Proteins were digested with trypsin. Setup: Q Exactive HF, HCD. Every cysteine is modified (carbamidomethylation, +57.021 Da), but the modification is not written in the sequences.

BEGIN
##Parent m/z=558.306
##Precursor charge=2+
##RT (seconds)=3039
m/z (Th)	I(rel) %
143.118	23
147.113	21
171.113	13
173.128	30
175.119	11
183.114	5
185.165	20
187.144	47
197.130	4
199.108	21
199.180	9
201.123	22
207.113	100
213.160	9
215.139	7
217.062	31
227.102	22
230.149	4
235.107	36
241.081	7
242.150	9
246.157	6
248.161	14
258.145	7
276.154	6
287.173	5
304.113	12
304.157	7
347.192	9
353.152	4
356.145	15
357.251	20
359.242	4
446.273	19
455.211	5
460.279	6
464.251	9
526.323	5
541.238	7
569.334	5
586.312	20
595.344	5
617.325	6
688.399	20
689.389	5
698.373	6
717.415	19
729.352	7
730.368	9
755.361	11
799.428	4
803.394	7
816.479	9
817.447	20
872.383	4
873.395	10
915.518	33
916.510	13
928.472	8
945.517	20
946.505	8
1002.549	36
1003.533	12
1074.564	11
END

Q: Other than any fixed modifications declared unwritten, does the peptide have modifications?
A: No modifications to list.

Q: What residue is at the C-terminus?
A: That is arginine (R).

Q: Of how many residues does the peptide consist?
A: 10 residues in total.

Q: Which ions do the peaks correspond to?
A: 175.119 -> y1, 246.157 -> y2, 359.242 -> y3, 446.273 -> y4, 688.399 -> y6, 817.447 -> y7, 945.517 -> y8, 171.113 -> b2, 799.428 -> y7-H2O, 928.472 -> y8-NH3, 464.251 -> y8-H2O 2+, 143.118 -> a2

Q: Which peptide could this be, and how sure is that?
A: GLQEELSLAR, 0.99

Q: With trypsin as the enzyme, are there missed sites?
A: Zero.